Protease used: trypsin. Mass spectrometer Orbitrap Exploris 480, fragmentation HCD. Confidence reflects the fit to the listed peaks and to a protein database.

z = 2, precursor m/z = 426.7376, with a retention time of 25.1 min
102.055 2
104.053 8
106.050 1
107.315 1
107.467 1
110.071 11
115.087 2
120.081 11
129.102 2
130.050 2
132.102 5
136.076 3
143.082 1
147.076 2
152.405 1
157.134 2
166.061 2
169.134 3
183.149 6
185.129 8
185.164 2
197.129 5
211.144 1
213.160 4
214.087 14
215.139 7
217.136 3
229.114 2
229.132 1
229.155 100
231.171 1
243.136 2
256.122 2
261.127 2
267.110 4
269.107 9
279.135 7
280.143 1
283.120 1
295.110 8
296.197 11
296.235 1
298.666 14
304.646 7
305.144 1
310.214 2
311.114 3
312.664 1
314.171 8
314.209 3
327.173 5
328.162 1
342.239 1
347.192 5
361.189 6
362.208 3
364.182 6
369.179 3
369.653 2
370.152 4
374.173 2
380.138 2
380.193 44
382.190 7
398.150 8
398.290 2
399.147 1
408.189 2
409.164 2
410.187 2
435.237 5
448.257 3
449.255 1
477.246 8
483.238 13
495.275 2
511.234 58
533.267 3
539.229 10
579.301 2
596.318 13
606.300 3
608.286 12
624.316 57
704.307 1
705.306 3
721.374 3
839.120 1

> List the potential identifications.
IEHMLPI [fairly high]

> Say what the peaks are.
imm(E) = 102.055 | imm(M) = 104.053 | imm(H) = 110.071 | y1 = 132.102 | y2-H2O = 211.144 | a2 = 215.139 | y2 = 229.155 | b2 = 243.136 | b4^2+ = 256.122 | int. EH = 267.110 | int. HM = 269.107 | b5^2+ = 312.664 | y3 = 342.239 | b6^2+ = 361.189 | int. EHM-H2O = 380.138 | b3 = 380.193 | int. HML = 382.190 | int. EHM = 398.150 | a4 = 483.238 | b4 = 511.234 | b5-H2O = 606.300 | b5 = 624.316 | b6 = 721.374

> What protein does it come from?
Oxaloacetate decarboxylase, alpha subunit (SAMN02745218_00342, A0A1M4TY29, Desulfofundulus australicus), residues 28 to 34; it is shared, with other genes numbering 2.

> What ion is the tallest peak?
It is y2 at m/z 229.155: the last 2 residues (PI), charge 1+.